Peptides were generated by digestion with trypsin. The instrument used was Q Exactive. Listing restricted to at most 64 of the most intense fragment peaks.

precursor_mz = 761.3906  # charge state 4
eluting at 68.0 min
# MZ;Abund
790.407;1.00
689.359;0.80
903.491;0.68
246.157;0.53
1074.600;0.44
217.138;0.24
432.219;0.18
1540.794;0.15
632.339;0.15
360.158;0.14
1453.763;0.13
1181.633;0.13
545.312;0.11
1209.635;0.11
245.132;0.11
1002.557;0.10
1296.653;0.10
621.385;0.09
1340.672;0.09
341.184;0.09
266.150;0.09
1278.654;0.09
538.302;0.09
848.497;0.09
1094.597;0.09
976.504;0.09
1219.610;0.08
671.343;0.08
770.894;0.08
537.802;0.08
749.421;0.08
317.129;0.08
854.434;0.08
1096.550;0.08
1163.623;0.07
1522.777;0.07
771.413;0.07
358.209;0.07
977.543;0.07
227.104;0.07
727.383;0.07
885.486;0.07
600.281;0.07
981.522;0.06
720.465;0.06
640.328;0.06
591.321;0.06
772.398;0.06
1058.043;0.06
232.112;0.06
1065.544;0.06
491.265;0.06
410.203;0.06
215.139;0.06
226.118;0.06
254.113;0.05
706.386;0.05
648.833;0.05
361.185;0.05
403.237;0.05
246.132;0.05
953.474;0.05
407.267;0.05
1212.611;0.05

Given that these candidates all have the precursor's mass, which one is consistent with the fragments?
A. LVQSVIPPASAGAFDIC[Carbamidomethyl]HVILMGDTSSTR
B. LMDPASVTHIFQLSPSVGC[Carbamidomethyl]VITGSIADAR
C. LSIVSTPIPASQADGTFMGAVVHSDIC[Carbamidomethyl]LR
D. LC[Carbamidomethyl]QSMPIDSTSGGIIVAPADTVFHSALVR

B
Matched b and y ions by option: 2 for A, 19 for B, 0 for C and 1 for D.

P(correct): 0.99
Fragment annotation: 215.139 = int(IT), 217.138 = a2, 245.132 = b2, 246.157 = y2, 317.129 = int(VGC[Carbamidomethyl]), 341.184 = int(PSVG), 360.158 = b3, 361.185 = y3, 432.219 = y4, 545.312 = y5, 600.281 = int(PSVGC[Carbamidomethyl]V), 632.339 = y6, 671.343 = y7-H2O, 689.359 = y7, 727.383 = b13^2, 770.894 = b14^2, 772.398 = y8-H2O, 790.407 = y8, 854.434 = b16-NH3^2, 885.486 = y9-H2O, 903.491 = y9, 1002.557 = y10, 1065.544 = b10, 1212.611 = b11, 1219.610 = y12, 1340.672 = b12, 1453.763 = b13, 1522.777 = b14-H2O, 1540.794 = b14